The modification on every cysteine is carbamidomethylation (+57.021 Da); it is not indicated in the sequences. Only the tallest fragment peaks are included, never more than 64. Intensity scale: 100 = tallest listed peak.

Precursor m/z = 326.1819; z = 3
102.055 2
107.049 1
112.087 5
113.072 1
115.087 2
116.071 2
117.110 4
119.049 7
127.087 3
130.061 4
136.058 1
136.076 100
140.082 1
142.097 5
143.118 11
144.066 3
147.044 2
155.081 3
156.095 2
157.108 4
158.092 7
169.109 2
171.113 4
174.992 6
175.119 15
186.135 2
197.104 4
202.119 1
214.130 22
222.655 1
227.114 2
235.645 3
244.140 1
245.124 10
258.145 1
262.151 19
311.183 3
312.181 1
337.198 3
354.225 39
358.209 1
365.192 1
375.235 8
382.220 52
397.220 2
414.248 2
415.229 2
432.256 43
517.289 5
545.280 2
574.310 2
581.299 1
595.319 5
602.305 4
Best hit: RGPAYGLSR
Conf.: 99%
Modified residues: none | Formula: C42H69N15O12 | Calculated mass: 975.5250 Da | Bonds covered: 7 of 8 | Species: Homo sapiens
Labelled peaks:
102.055 2 ?
107.049 1 ?
112.087 5 R-NH3 immonium
113.072 1 ?
115.087 2 ?
116.071 2 ?
117.110 4 ?
119.049 7 ?
127.087 3 internal GP-CO
130.061 4 ?
136.058 1 ?
136.076 100 Y immonium
140.082 1 ?
142.097 5 ?
143.118 11 internal GL-CO
144.066 3 ?
147.044 2 ?
155.081 3 internal GP
156.095 2 b(3)^2
157.108 4 y(1)-H2O
158.092 7 y(1)-NH3
169.109 2 ?
171.113 4 internal GL
174.992 6 ?
175.119 15 y(1)
186.135 2 a(2)
197.104 4 b(2)-NH3
202.119 1 ?
214.130 22 b(2)
222.655 1 ?
227.114 2 ?
235.645 3 ?
244.140 1 y(2)-H2O
245.124 10 y(2)-NH3
258.145 1 internal GLS
262.151 19 y(2)
311.183 3 b(3)
312.181 1 ?
337.198 3 ?
354.225 39 a(4)
358.209 1 y(3)-NH3
365.192 1 b(4)-NH3
375.235 8 y(3)
382.220 52 b(4)
397.220 2 ?
414.248 2 y(4)-H2O
415.229 2 y(4)-NH3
432.256 43 y(4)
517.289 5 a(5)
545.280 2 b(5)
574.310 2 a(6)
581.299 1 ?
595.319 5 y(5)
602.305 4 b(6)

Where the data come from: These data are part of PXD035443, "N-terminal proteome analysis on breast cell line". Sample source (organism): Homo sapiens. Recorded for this sample: material: cells; extract: N-terminal peptide enrichment; fraction: high-pH reversed-phase fraction 04. Digest: trypsin. Data were collected with HCD fragmentation on Q Exactive.